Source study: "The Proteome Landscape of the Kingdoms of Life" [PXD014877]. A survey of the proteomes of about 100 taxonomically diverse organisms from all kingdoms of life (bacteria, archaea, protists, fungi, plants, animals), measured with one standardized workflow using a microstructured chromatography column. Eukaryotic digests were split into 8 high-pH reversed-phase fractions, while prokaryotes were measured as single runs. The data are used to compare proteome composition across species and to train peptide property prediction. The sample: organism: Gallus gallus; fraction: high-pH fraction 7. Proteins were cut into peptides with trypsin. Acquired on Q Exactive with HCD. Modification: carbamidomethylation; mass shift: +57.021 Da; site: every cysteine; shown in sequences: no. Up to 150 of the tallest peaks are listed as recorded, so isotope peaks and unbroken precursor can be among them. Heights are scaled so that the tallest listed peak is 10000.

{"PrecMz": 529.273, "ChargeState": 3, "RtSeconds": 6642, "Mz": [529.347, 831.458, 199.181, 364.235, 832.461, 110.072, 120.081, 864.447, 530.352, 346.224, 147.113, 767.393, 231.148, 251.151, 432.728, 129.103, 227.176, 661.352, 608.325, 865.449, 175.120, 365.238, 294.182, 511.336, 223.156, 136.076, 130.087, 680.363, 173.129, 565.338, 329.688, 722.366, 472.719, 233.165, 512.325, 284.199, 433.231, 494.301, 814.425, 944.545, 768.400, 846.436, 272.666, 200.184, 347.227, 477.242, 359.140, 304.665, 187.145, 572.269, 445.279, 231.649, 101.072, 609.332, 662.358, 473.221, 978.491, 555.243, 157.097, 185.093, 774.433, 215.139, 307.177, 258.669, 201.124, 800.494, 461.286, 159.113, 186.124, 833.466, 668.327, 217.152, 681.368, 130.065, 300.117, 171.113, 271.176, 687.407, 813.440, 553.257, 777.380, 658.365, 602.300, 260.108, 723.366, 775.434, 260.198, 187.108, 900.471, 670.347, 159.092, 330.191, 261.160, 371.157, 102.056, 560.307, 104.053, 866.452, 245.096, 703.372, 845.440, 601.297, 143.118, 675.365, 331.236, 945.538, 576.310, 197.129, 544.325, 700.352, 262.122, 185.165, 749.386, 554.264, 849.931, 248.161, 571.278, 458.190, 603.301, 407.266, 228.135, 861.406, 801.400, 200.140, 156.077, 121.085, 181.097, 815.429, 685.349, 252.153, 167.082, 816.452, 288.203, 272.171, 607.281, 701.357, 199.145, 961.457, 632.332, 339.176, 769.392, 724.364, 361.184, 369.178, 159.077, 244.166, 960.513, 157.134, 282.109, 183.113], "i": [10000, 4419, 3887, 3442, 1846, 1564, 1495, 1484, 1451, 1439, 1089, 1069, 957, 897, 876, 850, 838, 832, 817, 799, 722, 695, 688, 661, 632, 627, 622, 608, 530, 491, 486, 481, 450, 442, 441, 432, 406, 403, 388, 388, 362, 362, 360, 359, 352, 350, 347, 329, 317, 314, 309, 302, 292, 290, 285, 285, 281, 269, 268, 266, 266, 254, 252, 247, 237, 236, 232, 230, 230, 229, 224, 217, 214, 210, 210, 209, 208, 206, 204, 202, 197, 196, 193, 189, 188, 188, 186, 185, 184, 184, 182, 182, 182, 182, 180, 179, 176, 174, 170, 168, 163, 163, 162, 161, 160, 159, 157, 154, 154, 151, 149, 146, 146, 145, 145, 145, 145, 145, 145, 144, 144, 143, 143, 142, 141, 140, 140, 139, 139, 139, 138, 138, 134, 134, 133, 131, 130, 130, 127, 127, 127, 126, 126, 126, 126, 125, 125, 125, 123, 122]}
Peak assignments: 104.053 immonium M; 110.072 immonium H; 120.081 immonium F; 121.085 immonium F+i; 129.103 y1-H2O; 130.087 y1-NH3; 147.113 y1; 157.097 internal PS-CO; 159.077 internal AS; 167.082 internal PS-H2O; 173.129 internal SL-CO; 183.113 internal SL-H2O; 185.093 internal PS; 199.181 internal IL-CO; 200.184 internal IL-CO+i; 201.124 internal SL; 223.156 a2; 227.176 internal IL; 231.148 b4²⁺; 231.649 b4²⁺+i; 233.165 internal LF-CO; 245.096 internal PM[+15.9949]; 251.151 b2; 252.153 b2+i; 261.160 internal LF; 282.109 internal PSD-H2O; 294.182 y2; 300.117 internal PSD; 304.665 b5²⁺; 346.224 b3-H2O; 347.227 b3-H2O+i; 359.140 internal PM[+15.9949]N; 364.235 b3; 365.238 b3+i; 371.157 internal PSDA; 407.266 y3; 432.728 y8²⁺; 433.231 y8²⁺+i; 458.190 internal PSDAS; 461.286 b4; 494.301 y4; 544.325 b5-CH4SO; 565.338 y5; 608.325 b5; 609.332 b5+i; 658.365 b6-CH4SO; 680.363 y6; 681.368 y6+i; 722.366 b6; 723.366 b6+i; 724.364 b6+2i; 749.386 y7-H2O; 767.393 y7; 768.400 y7+i; 846.436 y8-H2O; 864.447 y8; 865.449 y8+i; 866.452 y8+2i; 961.457 y9-NH3; 978.491 y9
ID: HILPM[+15.9949]NPSDASLFK [near certain, 99%]
Calculated mass: 1584.7970 Da | Intensity explained: 48% | Bonds covered: 12 of 13 | Organism: Gallus gallus | Measured neutral mass: 1584.797 Da